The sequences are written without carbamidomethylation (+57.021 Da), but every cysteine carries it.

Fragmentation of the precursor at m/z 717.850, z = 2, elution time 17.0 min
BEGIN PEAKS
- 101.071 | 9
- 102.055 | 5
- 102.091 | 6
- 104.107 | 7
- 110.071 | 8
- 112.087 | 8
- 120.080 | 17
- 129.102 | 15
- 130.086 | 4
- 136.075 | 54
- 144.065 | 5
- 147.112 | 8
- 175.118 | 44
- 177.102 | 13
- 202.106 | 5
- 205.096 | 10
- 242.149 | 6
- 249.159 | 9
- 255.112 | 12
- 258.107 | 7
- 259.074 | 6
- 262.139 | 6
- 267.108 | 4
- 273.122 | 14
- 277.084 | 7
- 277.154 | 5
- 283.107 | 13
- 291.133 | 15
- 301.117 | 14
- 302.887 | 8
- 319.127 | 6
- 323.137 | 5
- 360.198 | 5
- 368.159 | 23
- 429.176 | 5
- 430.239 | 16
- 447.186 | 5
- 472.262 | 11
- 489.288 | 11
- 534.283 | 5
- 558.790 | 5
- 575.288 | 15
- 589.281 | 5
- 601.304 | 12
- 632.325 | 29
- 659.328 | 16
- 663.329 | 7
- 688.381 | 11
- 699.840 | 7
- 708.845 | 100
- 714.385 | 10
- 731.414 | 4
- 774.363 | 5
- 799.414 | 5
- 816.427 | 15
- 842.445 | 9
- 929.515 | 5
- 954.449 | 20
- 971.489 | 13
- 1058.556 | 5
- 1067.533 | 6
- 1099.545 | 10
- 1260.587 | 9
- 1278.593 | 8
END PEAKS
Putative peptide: (+42.01)-EFQEQLESARR (confidence 0.80)
What each peak is: 708.845 p-H2O++ | 175.118 y1 | 632.325 y10++ | 120.080 immonium F | 430.239 y7++ | 291.133 a2 | 301.117 b2-H2O | 971.489 y8-NH3 | 601.304 y5-NH3 | 489.288 y4 | 472.262 y4-NH3 | 714.385 y6-NH3 | 1099.545 y9-NH3 | 842.445 y7-NH3 | 101.071 immonium Q | 1260.587 b10 | 112.087 immonium R-NH3 | 258.107 internal-QE | 319.127 b2 | 242.149 internal-QL | 144.065 a1 | 429.176 b3-H2O | 102.055 immonium E | 447.186 b3 | 558.790 y9++ | 731.414 y6

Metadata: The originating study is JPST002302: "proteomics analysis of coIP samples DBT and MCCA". The biological source of the sample is Mus musculus. Sample details: genotype: wild type; treatment: anti-MCCA antibody pull-down. Digest: trypsin. Data were collected with HCD fragmentation on Q Exactive.